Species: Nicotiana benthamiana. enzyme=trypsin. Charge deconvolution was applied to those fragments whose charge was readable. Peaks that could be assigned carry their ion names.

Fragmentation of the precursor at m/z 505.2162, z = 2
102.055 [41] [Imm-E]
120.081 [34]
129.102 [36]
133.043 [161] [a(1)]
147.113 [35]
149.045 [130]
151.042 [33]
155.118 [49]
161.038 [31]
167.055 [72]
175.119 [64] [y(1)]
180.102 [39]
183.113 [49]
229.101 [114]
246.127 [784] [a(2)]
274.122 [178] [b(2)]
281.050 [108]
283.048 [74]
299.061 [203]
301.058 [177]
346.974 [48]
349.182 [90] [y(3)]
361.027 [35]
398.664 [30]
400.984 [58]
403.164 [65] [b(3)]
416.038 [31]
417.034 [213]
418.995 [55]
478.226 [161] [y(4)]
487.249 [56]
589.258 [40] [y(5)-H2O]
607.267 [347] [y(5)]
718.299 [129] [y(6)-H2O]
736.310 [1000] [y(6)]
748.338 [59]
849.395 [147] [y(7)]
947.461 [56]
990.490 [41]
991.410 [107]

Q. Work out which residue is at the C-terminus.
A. Arginine [R].

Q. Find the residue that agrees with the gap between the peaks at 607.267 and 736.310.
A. They sit 129.043 apart, and that matches glutamate (E) (residue mass 129.043).

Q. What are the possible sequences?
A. C(cam)LEEESSR (confidence 99%)

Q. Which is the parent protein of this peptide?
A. Nuclear-pore anchor (LOC104243124, A0A1U7XX72, Nicotiana sylvestris), residues 691 to 698; it is shared, with other genes numbering 4.

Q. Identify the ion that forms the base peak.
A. The peak at m/z 736.310 is the ion y(6), which here means the last 6 residues (EEESSR), charge 1+.

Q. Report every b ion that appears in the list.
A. b2 and b3.